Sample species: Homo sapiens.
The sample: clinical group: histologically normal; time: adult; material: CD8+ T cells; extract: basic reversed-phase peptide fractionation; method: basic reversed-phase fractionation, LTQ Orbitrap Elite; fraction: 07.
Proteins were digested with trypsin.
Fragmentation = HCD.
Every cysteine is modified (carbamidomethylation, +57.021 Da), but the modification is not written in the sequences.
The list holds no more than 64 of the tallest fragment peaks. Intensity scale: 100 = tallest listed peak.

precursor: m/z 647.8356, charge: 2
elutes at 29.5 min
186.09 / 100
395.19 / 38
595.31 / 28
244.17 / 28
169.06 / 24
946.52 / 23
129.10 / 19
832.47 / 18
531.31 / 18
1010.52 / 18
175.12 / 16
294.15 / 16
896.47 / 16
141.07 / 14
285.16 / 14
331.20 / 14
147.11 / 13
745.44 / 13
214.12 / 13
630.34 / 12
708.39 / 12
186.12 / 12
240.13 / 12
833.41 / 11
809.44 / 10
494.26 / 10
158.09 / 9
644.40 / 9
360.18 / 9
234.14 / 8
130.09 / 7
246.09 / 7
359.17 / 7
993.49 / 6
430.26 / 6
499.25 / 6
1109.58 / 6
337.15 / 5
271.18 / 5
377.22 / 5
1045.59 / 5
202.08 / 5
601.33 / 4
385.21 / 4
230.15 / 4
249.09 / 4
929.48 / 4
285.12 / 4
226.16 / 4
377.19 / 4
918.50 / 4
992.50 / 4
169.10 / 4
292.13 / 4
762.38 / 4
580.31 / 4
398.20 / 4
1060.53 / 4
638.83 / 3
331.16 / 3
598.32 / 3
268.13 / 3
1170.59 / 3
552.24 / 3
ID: ANVNSTITVTM(+15.99)K (very high)
Modifications: oxidation on M11
Formula: C53H95N15O20S
Cleavages seen: 10 of 11
Source protein: Dedicator of cytokinesis protein 11 (DOCK11, Q5JSL3)
Taxon: Homo sapiens
Order not fixed by the main ion series: A1-N2
Peak identities: y1-H2O = 129.10 | y1-NH3 = 130.09 | y1 = 147.11 | a2 = 158.09 | b2-NH3 = 169.06 | b2 = 186.09 | int NV-CO = 186.12 | int NS = 202.08 | int NV = 214.12 | y2-CH4SO = 230.15 | int TM(+15.99) = 249.09 | b3-NH3 = 268.13 | b3 = 285.16 | y2 = 294.15 | y3-CH4SO = 331.20 | y3-H2O = 377.19 | y3 = 395.19 | y4-CH4SO = 430.26 | y4 = 494.26 | y5-CH4SO = 531.31 | y5 = 595.31 | prec-H2O 2+ = 638.83 | y6-CH4SO = 644.40 | y6 = 708.39 | y7-CH4SO = 745.44 | y7 = 809.44 | y8-CH4SO = 832.47 | y8 = 896.47 | y9-CH4SO = 946.52 | y9-H2O = 992.50 | y9-NH3 = 993.49 | y9 = 1010.52 | y10-CH4SO = 1045.59 | y10 = 1109.58